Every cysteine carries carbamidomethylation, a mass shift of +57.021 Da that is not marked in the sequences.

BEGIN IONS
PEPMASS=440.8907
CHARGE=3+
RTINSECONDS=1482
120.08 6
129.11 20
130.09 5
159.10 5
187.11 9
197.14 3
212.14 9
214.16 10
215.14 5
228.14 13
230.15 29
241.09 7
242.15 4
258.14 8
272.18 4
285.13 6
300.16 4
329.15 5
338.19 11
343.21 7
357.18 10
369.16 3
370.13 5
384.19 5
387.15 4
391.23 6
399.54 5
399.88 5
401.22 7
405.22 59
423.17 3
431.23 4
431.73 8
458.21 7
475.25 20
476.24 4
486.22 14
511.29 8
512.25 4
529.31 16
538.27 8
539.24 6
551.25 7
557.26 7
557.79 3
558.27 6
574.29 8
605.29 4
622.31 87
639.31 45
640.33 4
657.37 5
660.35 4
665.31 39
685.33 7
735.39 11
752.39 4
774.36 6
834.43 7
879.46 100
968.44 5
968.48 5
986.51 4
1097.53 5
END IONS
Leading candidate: TVHSSGPPSQAPR 0.90
Modified residues: none
Monoisotopic mass: 1319.6582 Da
Precursor mass error: -6.0 ppm
Cleavages seen: 4 of 12
Observed mass: 1319.650 Da
Assignments: y2+ (272.18), b3+ (338.19), y3+ (343.21), b5+ (512.25), y7-NH3+ (735.39)

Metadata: The protein sample was treated with trypsin for digestion.